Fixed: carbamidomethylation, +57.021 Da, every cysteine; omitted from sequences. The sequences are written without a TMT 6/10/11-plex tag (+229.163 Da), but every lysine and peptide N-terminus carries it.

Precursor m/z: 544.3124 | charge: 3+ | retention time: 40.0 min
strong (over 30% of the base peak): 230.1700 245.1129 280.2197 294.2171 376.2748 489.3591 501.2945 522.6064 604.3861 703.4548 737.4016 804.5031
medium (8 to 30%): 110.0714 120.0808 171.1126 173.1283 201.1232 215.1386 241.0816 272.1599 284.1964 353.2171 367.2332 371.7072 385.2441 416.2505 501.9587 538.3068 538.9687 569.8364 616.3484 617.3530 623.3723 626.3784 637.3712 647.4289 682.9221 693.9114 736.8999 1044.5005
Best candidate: KPYYQIIPE plus a sodium ion in place of a proton (+21.982 Da), site not determined (long shot)
Observed mass: 1629.915 Da
What each peak is: 230.1700 is whole tag | 294.2171 is b1(2+) | 538.3068 is parent-H2O(3+) | 569.8364 is b5(2+) | 626.3784 is b6(2+) | 682.9221 is b7(2+) | 1044.5005 is y8

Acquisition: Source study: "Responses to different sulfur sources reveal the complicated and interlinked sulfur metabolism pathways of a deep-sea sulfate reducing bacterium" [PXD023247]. Sample source (organism): Oceanidesulfovibrio marinus. Experimental condition: run type: fraction series; strain: CS1; material: cells. Protease for the digest: trypsin. Instrument: Q Exactive Plus, HCD.